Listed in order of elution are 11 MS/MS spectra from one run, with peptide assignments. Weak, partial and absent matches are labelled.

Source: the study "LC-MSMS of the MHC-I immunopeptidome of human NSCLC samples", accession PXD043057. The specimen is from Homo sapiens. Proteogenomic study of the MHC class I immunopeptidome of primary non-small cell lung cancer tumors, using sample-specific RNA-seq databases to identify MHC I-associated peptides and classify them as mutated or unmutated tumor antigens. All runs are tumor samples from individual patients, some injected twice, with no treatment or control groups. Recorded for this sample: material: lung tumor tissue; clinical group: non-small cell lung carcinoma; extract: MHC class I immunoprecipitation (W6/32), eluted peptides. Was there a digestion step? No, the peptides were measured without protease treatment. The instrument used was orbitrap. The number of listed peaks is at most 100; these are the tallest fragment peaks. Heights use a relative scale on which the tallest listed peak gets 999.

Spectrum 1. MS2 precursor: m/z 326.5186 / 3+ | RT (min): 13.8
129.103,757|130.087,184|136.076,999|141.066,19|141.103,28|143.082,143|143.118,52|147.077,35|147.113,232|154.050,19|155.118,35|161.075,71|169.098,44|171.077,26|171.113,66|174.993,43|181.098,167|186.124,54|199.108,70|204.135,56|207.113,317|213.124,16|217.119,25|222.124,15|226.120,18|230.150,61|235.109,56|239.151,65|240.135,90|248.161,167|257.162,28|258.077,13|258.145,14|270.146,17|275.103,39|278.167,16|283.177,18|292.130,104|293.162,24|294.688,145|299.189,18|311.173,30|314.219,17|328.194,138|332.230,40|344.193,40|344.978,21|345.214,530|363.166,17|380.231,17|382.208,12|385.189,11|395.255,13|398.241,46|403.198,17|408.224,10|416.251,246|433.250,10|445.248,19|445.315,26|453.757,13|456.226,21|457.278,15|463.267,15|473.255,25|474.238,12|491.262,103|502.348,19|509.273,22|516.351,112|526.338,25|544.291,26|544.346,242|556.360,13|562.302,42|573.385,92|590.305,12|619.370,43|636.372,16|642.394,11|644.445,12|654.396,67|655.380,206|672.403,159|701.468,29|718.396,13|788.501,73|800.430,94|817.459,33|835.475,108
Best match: AAYQKAPTK
How sure: 99%
Close rivals: none in contention
Mods: none; Molecular formula: C44H72N12O13; Mass error: -0.2 ppm
Assignments:
147.113,y1
248.161,y2
345.214,y3
416.251,y4
544.346,y5
672.403,y6
835.475,y7
453.757,y8++
143.082,b2
562.302,b5
129.103,y1-H2O
130.087,y1-NH3
230.150,y2-H2O
398.241,y4-H2O
526.338,y5-H2O
654.396,y6-H2O
655.380,y6-NH3
328.194,y6-NH3++
817.459,y7-H2O
445.248,y8-NH3++
544.291,b5-H2O
141.103,int AP-CO
169.098,int AP
171.113,int PT-CO
181.098,int PT-H2O
199.108,int PT
207.113,int AY-CO
235.109,int AY
257.162,int QK
270.146,int APT
292.130,int YQ
363.166,int AYQ
491.262,int AYQK
136.076,Imm-Y

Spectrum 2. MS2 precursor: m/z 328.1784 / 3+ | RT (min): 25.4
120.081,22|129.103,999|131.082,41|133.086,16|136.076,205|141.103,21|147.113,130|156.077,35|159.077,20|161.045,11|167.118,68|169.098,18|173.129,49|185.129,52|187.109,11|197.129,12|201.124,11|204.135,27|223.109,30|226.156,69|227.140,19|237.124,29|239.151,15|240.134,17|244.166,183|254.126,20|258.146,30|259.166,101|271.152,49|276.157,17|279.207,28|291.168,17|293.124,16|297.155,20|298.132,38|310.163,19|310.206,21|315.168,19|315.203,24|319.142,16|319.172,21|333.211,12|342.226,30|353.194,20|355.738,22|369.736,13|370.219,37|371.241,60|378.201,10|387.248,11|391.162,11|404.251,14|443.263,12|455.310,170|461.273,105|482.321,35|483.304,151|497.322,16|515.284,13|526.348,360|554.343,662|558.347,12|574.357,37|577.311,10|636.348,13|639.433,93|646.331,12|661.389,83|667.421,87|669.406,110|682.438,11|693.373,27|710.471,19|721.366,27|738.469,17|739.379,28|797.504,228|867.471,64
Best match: GTYSIGKEK
How sure: 90%
Close rivals: none in contention
Mods: none; Molecular formula: C43H71N11O15; Mass error: +0.3 ppm
Assignments:
147.113,y1
276.157,y2
404.251,y3
461.273,y4
574.357,y5
661.389,y6
159.077,b2
129.103,y1-H2O
258.146,y2-H2O
443.263,y4-H2O
391.162,b4-H2O
131.082,a2
136.076,Imm-Y

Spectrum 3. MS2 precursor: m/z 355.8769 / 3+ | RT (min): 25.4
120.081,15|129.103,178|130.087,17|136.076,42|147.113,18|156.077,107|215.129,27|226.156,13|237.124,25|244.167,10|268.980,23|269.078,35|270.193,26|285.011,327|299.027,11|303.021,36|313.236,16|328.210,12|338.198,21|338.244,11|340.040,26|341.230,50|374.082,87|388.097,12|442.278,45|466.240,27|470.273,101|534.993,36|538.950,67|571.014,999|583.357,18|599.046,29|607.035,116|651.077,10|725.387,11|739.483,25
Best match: RLAELQAKH
How sure: 90%
Close rivals: none in contention
Mods: none; Molecular formula: C46H80N16O13; Mass error: -0.2 ppm
Assignments:
156.077,y1
270.193,b2
341.230,b3
470.273,b4
583.357,b5
466.240,y4-NH3
313.236,a3
442.278,a4

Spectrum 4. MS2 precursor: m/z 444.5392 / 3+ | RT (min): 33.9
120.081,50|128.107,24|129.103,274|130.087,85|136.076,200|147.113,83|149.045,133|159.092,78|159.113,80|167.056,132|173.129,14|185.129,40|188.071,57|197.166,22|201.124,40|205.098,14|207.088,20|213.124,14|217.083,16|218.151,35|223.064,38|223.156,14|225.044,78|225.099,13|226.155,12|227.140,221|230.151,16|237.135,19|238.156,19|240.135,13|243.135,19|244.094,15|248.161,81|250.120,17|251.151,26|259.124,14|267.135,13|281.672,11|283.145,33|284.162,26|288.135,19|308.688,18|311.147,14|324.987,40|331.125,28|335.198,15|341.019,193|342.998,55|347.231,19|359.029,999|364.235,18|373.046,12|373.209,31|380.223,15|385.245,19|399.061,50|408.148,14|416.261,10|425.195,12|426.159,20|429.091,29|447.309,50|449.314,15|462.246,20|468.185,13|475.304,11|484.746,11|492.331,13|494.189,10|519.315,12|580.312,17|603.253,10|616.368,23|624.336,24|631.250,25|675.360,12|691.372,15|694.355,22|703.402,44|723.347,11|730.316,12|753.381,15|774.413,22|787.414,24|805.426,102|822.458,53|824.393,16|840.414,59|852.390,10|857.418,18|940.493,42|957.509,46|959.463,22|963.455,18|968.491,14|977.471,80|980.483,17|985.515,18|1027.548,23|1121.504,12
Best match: none found
Part of the spectrum fits: KLLHSENYVTK/3 at m/z 444.58, with y1 147.113, y2 248.161, y3 347.231, b4 492.331, y5 624.336, y6 753.381, y7 840.414, y8 977.471, b8 985.515

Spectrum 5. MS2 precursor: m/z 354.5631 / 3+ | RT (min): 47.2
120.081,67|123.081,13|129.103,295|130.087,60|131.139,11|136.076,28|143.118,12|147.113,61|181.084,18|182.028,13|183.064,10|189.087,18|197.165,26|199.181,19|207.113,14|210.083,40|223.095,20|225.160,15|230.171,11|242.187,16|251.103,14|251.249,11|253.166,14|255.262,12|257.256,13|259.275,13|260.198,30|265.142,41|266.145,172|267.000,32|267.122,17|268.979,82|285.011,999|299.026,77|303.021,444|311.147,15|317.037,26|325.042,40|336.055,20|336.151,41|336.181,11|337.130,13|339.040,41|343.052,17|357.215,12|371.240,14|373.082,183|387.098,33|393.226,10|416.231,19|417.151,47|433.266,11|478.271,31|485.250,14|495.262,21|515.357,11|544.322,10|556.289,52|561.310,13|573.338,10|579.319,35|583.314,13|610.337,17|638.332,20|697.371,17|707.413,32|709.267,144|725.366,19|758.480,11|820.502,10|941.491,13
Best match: KLLKTSMLK
How sure: 90%
Close rivals: none in contention
Mods: none; Molecular formula: C48H92N12O12S; Mass error: -0.3 ppm
Assignments:
147.113,y1
260.198,y2
478.271,y4
579.319,y5
707.413,y6
820.502,y7
242.187,b2
129.103,y1-H2O
130.087,y1-NH3
561.310,y5-H2O
225.160,b2-NH3

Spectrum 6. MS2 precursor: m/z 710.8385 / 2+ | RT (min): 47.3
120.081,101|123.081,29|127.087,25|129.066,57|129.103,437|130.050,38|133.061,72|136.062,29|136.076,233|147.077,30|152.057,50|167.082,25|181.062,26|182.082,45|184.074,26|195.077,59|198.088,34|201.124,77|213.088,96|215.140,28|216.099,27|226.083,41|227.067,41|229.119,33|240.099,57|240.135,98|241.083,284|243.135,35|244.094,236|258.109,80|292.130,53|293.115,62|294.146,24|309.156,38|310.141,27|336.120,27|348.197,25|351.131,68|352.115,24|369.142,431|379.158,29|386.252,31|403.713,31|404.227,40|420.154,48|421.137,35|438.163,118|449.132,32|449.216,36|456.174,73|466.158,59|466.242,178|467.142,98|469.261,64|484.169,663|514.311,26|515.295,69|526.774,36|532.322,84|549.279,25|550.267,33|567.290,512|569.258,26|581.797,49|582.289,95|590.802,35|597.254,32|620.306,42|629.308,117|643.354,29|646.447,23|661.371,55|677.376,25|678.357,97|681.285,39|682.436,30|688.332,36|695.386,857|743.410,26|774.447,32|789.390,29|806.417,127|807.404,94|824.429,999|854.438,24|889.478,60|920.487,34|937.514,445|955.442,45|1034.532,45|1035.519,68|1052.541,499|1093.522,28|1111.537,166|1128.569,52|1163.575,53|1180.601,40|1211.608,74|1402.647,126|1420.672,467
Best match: [-17.0265]-QEQDLEKTRQY
How sure: 99%
Close rivals: none in contention
Mods: cyclisation to pyroglutamate on the N-terminus; Molecular formula: C60H93N17O23; Mass error: -0.4 ppm
Assignments:
182.082,y1
310.141,y2
466.242,y3
567.290,y4
695.386,y5
348.197,y5++
824.429,y6
937.514,y7
469.261,y7++
1052.541,y8
526.774,y8++
1180.601,y9
590.802,y9++
241.083,b2
369.142,b3
484.169,b4
597.254,b5
955.442,b8
1111.537,b9
620.306,b10++
292.130,y2-H2O
293.115,y2-NH3
449.216,y3-NH3
549.279,y4-H2O
550.267,y4-NH3
677.376,y5-H2O
678.357,y5-NH3
806.417,y6-H2O
807.404,y6-NH3
403.713,y6-H2O++
920.487,y7-NH3
1034.532,y8-H2O
1035.519,y8-NH3
1163.575,y9-NH3
581.797,y9-H2O++
582.289,y9-NH3++
351.131,b3-H2O
352.115,b3-NH3
466.158,b4-H2O
467.142,b4-NH3
1093.522,b9-H2O
213.088,a2
456.174,a4
569.258,a5
1420.672,p
201.124,int DL-CO
215.140,int LE-CO
216.099,int QD-CO
229.119,int DL
240.099,int EQ-H2O
243.135,int LE
244.094,int QD
258.109,int EQ
386.252,int KTR
514.311,int KTRQ
515.295,int EKTR
136.076,Imm-Y

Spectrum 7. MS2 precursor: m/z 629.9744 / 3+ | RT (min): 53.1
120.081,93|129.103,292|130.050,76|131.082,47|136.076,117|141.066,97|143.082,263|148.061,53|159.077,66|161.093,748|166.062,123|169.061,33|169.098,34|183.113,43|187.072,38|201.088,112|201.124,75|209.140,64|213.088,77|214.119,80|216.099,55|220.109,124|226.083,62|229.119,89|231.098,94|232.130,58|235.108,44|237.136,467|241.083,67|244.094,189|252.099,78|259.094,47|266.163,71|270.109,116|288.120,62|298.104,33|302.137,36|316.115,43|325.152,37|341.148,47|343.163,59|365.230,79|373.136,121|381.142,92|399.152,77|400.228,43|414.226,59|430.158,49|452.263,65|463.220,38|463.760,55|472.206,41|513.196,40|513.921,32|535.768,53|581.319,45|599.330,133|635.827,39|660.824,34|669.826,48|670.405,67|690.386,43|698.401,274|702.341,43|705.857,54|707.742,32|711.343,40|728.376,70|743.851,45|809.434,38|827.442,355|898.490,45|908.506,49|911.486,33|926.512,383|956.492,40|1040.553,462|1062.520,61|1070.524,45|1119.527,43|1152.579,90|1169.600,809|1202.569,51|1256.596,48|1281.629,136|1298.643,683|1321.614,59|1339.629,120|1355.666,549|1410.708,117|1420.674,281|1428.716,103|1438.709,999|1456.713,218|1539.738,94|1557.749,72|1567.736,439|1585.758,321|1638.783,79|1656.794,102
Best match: VHKSFVEVNEEGTEAAAA
How sure: 99%
Close rivals: none in contention
Mods: none; Molecular formula: C81H126N22O30; Mass error: +0.2 ppm
Assignments:
161.093,y2
232.130,y3
237.136,b2
365.230,b3
452.263,b4
599.330,b5
698.401,b6
827.442,b7
414.226,b7++
926.512,b8
463.760,b8++
1040.553,b9
1169.600,b10
1298.643,b11
1355.666,b12
1456.713,b13
1585.758,b14
1656.794,b15
143.082,y2-H2O
214.119,y3-H2O
581.319,b5-H2O
809.434,b7-H2O
908.506,b8-H2O
1152.579,b10-NH3
669.826,b12-NH3++
1438.709,b13-H2O
1567.736,b14-H2O
1638.783,b15-H2O
209.140,a2
670.405,a6
1428.716,a13
131.082,int GT-CO
141.066,int GT-H2O
159.077,int GT
169.061,int EG-H2O
187.072,int EG
201.088,int EA
201.124,int VE-CO
213.088,int TE-H2O
216.099,int NE-CO
226.083,int NE-H2O
229.119,int VE
231.098,int TE
235.108,int SF
241.083,int EE-H2O
244.094,int NE
259.094,int EE
266.163,int HK
270.109,int EGT-H2O
288.120,int EGT
298.104,int EEG-H2O
302.137,int TEA
316.115,int EEG
325.152,int EVN-H2O
343.163,int EVN
373.136,int NEE
430.158,int NEEG
463.220,int SFVE
472.206,int EVNE
120.081,Imm-F

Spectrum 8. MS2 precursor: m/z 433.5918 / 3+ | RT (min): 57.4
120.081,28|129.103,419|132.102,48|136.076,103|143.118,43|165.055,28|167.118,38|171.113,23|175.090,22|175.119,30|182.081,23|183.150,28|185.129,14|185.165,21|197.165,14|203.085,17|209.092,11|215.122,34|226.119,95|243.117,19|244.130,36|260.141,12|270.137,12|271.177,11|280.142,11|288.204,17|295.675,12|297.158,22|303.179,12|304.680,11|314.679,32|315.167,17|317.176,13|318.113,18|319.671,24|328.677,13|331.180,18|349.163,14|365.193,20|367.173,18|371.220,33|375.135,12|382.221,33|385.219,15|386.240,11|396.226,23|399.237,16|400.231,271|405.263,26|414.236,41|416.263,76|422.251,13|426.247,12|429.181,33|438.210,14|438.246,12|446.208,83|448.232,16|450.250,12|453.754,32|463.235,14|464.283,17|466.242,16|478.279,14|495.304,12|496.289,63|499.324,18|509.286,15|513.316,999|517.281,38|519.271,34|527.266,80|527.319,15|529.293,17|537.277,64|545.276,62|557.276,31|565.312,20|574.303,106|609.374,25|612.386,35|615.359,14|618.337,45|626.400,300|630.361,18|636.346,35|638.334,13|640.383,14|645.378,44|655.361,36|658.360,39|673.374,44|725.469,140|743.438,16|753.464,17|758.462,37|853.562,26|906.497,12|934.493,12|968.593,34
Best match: KMADKVLPQRI
How sure: 99%
Close rivals: none in contention
Mods: none; Molecular formula: C57H103N17O15S; Mass error: -0.4 ppm
Assignments:
132.102,y1
288.204,y2
416.263,y3
513.316,y4
626.400,y5
725.469,y6
853.562,y7
968.593,y8
260.141,b2
331.180,b3
446.208,b4
574.303,b5
673.374,b6
271.177,y2-NH3
399.237,y3-NH3
495.304,y4-H2O
496.289,y4-NH3
609.374,y5-NH3
243.117,b2-NH3
429.181,b4-NH3
557.276,b5-NH3
655.361,b6-H2O
328.677,b6-NH3++
385.219,b7-NH3++
645.378,a6
175.090,int MA-CO
203.085,int MA
226.119,int PQ
244.130,int DK
315.167,int ADK
318.113,int MAD
382.221,int PQR
414.236,int ADKV

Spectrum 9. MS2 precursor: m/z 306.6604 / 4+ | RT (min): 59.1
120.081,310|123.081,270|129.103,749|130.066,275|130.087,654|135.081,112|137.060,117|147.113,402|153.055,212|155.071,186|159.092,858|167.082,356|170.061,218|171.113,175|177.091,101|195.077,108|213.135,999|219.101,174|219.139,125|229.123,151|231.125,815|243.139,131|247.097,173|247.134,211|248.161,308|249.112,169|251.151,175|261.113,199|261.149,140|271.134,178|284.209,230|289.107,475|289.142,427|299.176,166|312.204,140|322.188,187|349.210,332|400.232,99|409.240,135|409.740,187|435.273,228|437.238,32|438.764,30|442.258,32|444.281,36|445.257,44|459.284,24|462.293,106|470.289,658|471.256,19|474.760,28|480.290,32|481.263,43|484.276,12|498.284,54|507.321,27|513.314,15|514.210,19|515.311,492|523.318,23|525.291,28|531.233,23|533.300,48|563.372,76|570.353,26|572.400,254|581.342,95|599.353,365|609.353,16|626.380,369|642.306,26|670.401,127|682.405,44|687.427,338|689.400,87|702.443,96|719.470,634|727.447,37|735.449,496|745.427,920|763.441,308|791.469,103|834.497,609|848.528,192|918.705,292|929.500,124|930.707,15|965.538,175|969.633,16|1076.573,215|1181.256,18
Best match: EEMDRKLRF
How sure: 90%
Close rivals: none in contention
Mods: none; Molecular formula: C52H86N16O16S; Mass error: -0.3 ppm
Assignments:
322.188,y2
435.273,y3
563.372,y4
719.470,y5
834.497,y6
965.538,y7
702.443,y5-NH3
409.240,y6-NH3++
474.760,y7-NH3++
1076.573,y8-H2O
120.081,Imm-F

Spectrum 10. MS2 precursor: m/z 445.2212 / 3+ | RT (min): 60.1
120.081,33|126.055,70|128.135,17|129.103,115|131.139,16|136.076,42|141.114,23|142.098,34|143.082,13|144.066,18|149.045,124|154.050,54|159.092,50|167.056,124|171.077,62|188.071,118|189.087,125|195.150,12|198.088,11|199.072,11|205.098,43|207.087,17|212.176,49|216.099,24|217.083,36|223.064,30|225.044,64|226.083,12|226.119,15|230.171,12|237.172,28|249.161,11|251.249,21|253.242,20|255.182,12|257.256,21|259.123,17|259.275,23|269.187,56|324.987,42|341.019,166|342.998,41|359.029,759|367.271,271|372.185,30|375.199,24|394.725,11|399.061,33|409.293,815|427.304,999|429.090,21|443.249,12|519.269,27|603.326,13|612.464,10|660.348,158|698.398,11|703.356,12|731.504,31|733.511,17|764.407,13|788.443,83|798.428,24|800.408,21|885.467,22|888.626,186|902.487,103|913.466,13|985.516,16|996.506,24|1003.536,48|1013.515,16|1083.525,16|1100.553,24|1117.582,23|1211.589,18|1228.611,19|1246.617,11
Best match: SENTNKGRELW
How sure: 90%
Close rivals: none in contention
Mods: none; Molecular formula: C56H88N18O20; Mass error: -0.3 ppm
Assignments:
205.098,y1
603.326,y4
660.348,y5
788.443,y6
394.725,y6++
902.487,y7
1003.536,y8
1117.582,y9
1246.617,y10
217.083,b2
885.467,y7-NH3
985.516,y8-H2O
1100.553,y9-NH3
1228.611,y10-H2O
199.072,b2-H2O
189.087,a2
159.092,Imm-W

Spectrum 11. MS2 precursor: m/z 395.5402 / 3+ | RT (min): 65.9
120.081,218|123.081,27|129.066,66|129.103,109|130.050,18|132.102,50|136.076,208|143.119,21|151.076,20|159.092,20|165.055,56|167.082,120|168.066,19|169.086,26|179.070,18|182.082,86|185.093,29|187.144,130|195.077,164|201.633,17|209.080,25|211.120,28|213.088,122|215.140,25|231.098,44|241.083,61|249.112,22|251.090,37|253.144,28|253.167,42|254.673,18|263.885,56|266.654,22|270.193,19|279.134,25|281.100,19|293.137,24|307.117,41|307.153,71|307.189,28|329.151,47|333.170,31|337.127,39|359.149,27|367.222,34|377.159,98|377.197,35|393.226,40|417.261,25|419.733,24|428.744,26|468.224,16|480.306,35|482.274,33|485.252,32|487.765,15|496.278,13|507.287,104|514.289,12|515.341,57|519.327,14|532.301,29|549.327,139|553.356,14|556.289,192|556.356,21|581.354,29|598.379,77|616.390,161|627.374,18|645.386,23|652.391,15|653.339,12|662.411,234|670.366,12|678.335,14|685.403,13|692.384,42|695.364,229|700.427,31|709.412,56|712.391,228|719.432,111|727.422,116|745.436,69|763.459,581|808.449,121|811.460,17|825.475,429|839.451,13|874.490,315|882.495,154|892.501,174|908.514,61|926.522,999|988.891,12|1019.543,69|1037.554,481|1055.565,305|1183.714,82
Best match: EETLRARFY
How sure: 99%
Close rivals: none in contention
Mods: none; Molecular formula: C53H81N15O16; Mass error: +0.2 ppm
Assignments:
182.082,y1
329.151,y2
485.252,y3
556.289,y4
712.391,y5
825.475,y6
926.522,y7
1055.565,y8
468.224,y3-NH3
695.364,y5-NH3
808.449,y6-NH3
908.514,y7-H2O
1037.554,y8-H2O
241.083,b2-H2O
419.733,b7-H2O++
231.098,a2
187.144,int TL-CO
215.140,int TL
270.193,int LR
120.081,Imm-F
136.076,Imm-Y